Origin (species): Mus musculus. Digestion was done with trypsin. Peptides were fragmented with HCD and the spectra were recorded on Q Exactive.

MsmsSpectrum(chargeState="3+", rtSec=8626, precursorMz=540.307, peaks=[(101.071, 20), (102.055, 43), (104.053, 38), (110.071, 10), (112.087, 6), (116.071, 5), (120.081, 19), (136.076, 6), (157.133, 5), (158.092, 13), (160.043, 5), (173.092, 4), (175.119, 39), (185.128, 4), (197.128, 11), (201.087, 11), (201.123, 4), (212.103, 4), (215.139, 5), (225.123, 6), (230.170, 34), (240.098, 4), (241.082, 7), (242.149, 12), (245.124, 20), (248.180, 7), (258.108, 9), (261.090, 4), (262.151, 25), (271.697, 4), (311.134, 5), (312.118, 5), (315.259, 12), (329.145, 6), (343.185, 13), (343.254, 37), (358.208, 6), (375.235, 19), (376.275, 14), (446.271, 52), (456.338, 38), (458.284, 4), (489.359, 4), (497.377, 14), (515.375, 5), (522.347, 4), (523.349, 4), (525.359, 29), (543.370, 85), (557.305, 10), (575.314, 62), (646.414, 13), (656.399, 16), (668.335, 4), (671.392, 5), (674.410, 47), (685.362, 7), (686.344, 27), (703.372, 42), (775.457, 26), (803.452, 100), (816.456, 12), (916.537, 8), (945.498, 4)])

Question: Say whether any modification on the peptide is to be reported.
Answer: Yes, specifically a TMT 6/10/11-plex tag on the N-terminus.

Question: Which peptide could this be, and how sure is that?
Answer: (+229.16)-LLSMELQEALSR
Est. probability: 99%

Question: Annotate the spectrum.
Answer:
y(1): 175.119
y(2): 262.151
y(3): 375.235
y(4): 446.271
y(5): 575.314
y(6): 703.372
y(7): 816.456
y(8): 945.498
b(1): 343.254
b(2): 456.338
b(3): 543.370
b(4): 674.410
b(5): 803.452
b(6): 916.537
y(1)-NH3: 158.092
y(2)-NH3: 245.124
y(3)-NH3: 358.208
y(5)-H2O: 557.305
y(6)-H2O: 685.362
y(6)-NH3: 686.344
y(6)-H2O 2+: 343.185
b(3)-H2O: 525.359
b(4)-H2O: 656.399
a(1): 315.259
a(3): 515.375
a(4): 646.414
a(5): 775.457
AL-CO internal: 157.133
EA-CO internal: 173.092
AL internal: 185.128
EA internal: 201.087
LS internal: 201.123
QE-H2O internal: 240.098
LQ internal: 242.149
QE internal: 258.108
ME internal: 261.090
QEA-H2O internal: 311.134
QEA internal: 329.145
imm Q: 101.071
imm E: 102.055
imm M: 104.053
imm R-NH3: 112.087
intact tag: 230.170